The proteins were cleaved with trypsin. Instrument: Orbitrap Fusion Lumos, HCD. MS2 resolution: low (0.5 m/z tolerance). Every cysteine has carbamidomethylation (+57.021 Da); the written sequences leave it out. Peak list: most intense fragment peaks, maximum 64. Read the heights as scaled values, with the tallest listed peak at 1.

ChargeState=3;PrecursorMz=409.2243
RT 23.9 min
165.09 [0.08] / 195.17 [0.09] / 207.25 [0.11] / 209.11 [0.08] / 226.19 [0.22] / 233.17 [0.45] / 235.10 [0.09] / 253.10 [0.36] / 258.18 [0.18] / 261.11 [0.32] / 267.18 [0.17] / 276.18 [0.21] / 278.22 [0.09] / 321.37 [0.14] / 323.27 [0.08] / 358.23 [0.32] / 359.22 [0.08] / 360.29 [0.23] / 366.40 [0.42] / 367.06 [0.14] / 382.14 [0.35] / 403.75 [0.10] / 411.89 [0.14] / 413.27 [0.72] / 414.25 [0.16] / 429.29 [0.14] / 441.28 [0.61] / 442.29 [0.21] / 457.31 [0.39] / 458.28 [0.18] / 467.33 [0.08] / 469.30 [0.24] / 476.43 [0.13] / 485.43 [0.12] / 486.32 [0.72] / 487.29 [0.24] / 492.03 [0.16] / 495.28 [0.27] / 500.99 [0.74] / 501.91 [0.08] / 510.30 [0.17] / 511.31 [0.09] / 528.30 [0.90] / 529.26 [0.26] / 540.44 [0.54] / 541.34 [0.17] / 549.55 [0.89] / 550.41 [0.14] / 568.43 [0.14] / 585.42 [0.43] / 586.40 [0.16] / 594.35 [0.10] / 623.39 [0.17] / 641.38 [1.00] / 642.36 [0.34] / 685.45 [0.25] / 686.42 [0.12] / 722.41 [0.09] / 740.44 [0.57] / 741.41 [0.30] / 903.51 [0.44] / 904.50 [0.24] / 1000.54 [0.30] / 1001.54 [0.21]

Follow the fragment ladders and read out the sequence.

The precursor has m/z 409.2243 and charge 3+, which gives a neutral mass of 1224.651 Da.

y series, reading in from the C-terminus, initial value water plus a proton (19.018):
y2 276.18: +257.16 = possibly A + W, or C(+57.02) + P, or E + K/Q, or R + T (order not shown)
y3 413.27: +137.09 = H
y4 528.30: +115.03 = D
y5 641.38: +113.08 = L/I
y6 740.44: +99.06 = V
y7 903.51: +163.07 = Y
y8 1000.54: +97.03 = P
Gap from the last y ion to MH+: 225.12 = possibly K/Q + P (order not shown)

b series, read from the N-terminus, starting from a proton (1.007):
b2 226.19: +225.18 = possibly K/Q + P (order not shown)
b3 323.27: +97.08 = P
b4 486.32: +163.05 = Y
b5 585.42: +99.10 = V

Partial sequence: <225.18>PYVLDH<257.16>. Read L as L or I.

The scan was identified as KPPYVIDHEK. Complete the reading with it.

225.18 = KP (calculated 225.148)
257.16 = EK (calculated 257.138)
Total: 1224.650 Da calculated, 1224.651 Da from the precursor.

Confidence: almost certain, 99%
Fragment matches: 641.38 -> y5+, 528.30 -> y4+, 549.55 -> y9++, 500.99 -> y8++, 413.27 -> y3+, 486.32 -> b4+, 740.44 -> y6+, 540.44 -> b9++, 903.51 -> y7+, 585.42 -> b5+, 642.36 -> y5+ M+1, 1000.54 -> y8+, 741.41 -> y6+ M+1, 529.26 -> y4+ M+1, 469.30 -> b4-NH3+, 487.29 -> b4+ M+1, 904.50 -> y7+ M+1, 226.19 -> b2+, 276.18 -> y2+, 1001.54 -> y8+ M+1, 258.18 -> y2-H2O+, 623.39 -> y5-H2O+, 510.30 -> y4-H2O+, 414.25 -> y3+ M+1, 586.40 -> b5+ M+1, 321.37 -> y5++, 207.25 -> y3++, 722.41 -> y6-H2O+, 323.27 -> b3+, 209.11 -> b2-NH3+